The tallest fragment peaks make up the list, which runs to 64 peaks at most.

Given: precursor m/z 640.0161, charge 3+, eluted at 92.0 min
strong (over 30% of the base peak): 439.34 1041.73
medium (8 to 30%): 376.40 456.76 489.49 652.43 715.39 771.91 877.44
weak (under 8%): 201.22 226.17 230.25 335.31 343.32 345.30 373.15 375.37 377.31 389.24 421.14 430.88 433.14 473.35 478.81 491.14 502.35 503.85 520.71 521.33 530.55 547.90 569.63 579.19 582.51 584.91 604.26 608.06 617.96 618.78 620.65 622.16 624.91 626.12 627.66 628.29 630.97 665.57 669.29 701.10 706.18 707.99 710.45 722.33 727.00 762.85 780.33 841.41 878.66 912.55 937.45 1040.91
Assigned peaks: 376.40 y1; 377.31 y1 M+1; 421.14 b6++; 439.34 y5++; 456.76 b7++; 473.35 b2; 489.49 y2; 503.85 y6++; 521.33 b8++; 624.91 b10-H2O++; 652.43 y3; 669.29 b4; 715.39 b11++; 771.91 b12++ or y12-H2O++; 841.41 b6; 877.44 y5; 912.55 b7; 1041.73 b8
Suggested sequence: [+229.1629]-QDPVGDAEPQYLK[+229.1629]
Match probability: 99%
Share of listed intensity explained: 79%; Cleavages seen: 8 of 12; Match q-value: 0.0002; Organism: Paratrimastix pyriformis; Observed mass: 1917.026 Da; Order taken from the database: Q1-D2, P3-V4, G5-D6, P9-Q10

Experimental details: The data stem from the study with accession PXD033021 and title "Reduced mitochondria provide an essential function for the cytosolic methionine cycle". In terms of species, the sample is from Paratrimastix pyriformis. Conditions of this sample: material: cells; tmt channels: differential centrifugation subcellular fractions (LOPIT). Proteolysis was carried out with trypsin. Instrument = Orbitrap Fusion; fragmentation = CID. Fragment masses are of low resolution, good to about 0.5 m/z.